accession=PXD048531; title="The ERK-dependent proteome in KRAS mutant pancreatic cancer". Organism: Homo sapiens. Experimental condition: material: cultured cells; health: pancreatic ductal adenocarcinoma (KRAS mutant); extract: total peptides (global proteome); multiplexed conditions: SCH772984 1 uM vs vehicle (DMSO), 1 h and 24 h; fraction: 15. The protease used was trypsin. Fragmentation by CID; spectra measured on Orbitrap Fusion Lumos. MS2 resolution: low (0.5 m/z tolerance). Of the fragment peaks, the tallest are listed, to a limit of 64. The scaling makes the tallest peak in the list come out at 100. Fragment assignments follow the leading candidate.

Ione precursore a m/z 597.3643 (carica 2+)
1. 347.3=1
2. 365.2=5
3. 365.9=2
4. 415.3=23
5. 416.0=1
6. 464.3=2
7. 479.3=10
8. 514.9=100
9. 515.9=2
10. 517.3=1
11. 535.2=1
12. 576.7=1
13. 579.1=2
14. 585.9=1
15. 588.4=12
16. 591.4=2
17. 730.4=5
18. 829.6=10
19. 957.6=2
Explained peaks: 365.2: y3 +QAF, 464.3: y4 +V, 730.4: b5, 829.6: b6 +V, 957.6: b7 +Q
Assignment: [TMTpro]-LVAAAVQAF
Probability: 99%
Modifications: a TMTpro tag on the N-terminus | Theoretical neutral mass: 1192.7140 Da | Matched intensity: 13% | Backbone bonds with an ion: 3 of 8 | Taxon: Homo sapiens | Order taken from the database: L1-A5, A8-F9